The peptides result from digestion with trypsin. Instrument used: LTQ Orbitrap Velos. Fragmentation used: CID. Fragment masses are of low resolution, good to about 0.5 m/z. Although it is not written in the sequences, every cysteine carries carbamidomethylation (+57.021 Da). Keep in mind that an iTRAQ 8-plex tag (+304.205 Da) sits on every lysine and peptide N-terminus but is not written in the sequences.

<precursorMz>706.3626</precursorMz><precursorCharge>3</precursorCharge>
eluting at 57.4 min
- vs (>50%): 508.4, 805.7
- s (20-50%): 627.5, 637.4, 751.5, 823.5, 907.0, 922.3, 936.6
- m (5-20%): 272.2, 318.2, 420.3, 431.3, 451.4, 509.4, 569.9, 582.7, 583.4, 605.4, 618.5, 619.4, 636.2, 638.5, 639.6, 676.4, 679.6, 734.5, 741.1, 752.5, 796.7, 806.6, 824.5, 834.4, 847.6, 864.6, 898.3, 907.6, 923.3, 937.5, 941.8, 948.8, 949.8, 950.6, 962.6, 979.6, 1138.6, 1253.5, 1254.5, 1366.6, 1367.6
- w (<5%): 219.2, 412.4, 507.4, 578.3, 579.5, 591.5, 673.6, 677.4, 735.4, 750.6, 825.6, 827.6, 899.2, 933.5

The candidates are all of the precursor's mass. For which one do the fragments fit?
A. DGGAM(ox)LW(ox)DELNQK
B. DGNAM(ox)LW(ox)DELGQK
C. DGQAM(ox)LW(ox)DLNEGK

DGQAM(ox)LW(ox)DLNEGK, choice C. Matched b and y ions per candidate: 6 for A, 6 for B and 15 for C.

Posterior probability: 90%
Peak identities: 420.3 b1, 451.4 y1, 508.4 y2, 509.4 y2+i, 569.9 b7(2+), 591.5 y7(2+), 605.4 b3, 618.5 b8-18(2+), 619.4 y3-18, 627.5 b8(2+), 637.4 y3, 638.5 y3+i, 676.4 b4, 677.4 b4+i, 734.5 y4-17, 735.4 y4-17+i, 741.1 b10(2+), 751.5 y4, 752.5 y4+i, 805.7 b11(2+), 823.5 b5, 824.5 b5+i, 847.6 y5-17, 864.6 y5, 936.6 b6, 937.5 b6+i, 962.6 y6-17, 979.6 y6, 1138.6 b7, 1253.5 b8, 1254.5 b8+i, 1366.6 b9, 1367.6 b9+i